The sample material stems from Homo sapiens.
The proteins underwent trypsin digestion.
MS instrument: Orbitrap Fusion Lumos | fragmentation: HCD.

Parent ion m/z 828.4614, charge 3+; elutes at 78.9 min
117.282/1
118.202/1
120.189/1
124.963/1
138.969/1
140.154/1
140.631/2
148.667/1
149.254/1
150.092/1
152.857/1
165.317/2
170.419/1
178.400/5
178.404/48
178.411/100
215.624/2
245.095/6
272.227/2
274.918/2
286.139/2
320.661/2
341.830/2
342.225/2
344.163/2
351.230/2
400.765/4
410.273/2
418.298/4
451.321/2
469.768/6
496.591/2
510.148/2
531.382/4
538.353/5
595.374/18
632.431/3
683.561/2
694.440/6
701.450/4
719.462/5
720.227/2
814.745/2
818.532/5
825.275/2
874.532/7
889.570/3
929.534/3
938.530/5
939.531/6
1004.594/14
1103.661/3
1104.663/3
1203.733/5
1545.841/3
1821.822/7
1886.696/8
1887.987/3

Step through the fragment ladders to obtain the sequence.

The 3+ precursor at m/z 828.4614 corresponds to a neutral mass of 2482.362 Da.

In the y series, reading runs from the C-terminus and begins at water plus a proton (19.018):
y1 451.321: +432.303 = K(+304.21)
y2 538.353: +87.032 = S
y3 595.374: +57.021 = G
y4 694.440: +99.066 = V
y6 938.530: +244.090 = a gap (could be M(+15.99) + P, in either order)
Delta (MH+ - last y): 1544.84 = a gap, left open

We read the b series from the N-terminus, starting from a proton (1.007):
b1 418.298: +417.291 = L/I with the terminal +304.21
b2 531.382: +113.084 = L/I
b3 632.431: +101.049 = T
b4 719.462: +87.031 = S
b5 818.532: +99.070 = V
b6 889.570: +71.038 = A
b7 1004.594: +115.024 = D
b8 1103.661: +99.067 = V
b ion 1545.841: +442.180 = a gap, left open

From these steps alone: [+304.2071]-LLTSVADV<gap 442.180><gap 244.090>VGSK[+304.2071]. L stands for leucine or isoleucine, which have the same mass.

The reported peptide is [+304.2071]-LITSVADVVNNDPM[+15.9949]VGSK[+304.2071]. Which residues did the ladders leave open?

442.180 Da is VNND, whose residues add up to 442.181.
244.090 Da is PM[+15.9949], whose residues add up to 244.088.
Whole peptide: calculated 2482.360 Da, measured 2482.362.

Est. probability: 0.99
Assigned peaks: 451.321 is y1, 538.353 is y2, 595.374 is y3, 694.440 is y4, 938.530 is y6, 469.768 is y6^2, 418.298 is b1, 531.382 is b2, 632.431 is b3, 719.462 is b4, 818.532 is b5, 889.570 is b6, 1004.594 is b7, 1103.661 is b8, 1545.841 is b12, 874.532 is y6-CH4SO, 701.450 is b4-H2O, 286.139 is int VAD, 344.163 is int PM[+15.9949]V, 939.531 is y6 M+1, 1104.663 is b8 M+1